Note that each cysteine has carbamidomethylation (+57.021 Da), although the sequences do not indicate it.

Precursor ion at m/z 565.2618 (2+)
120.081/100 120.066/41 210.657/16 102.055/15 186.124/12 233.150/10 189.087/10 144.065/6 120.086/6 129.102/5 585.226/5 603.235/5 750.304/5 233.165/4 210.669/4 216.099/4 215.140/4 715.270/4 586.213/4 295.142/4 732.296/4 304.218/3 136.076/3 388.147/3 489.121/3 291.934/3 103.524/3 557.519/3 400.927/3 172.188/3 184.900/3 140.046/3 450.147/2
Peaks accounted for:
* 120.066 = y1 +T
* 233.150 = y2 +I
* 388.147 = b4
* 603.235 = b6 +SQ
* 750.304 = b7 +F
* 102.055 = y1-H2O
* 215.140 = y2-H2O
* 585.226 = b6-H2O
* 586.213 = b6-NH3
* 732.296 = b7-H2O
* 189.087 = a2
* 216.099 = internal TN
* 295.142 = internal FF
* 120.081 = F immonium
Best hit: DTNGSQFFIT
Match probability: 0.99
Monoisotopic mass: 1128.5088 Da
Mass error: +0.3 ppm
Intensity explained: 71%
Bond coverage: 5 of 9
Measured neutral mass: 1128.509 Da
Order not fixed by the main ion series: D1-G4, S5-Q6

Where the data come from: The sample originates from Homo sapiens. Experimental condition: material: brain microvessels; extract: tryptic peptides (FASP). Proteolytic enzyme: trypsin. Instrument used: Q Exactive HF. Fragmentation used: HCD.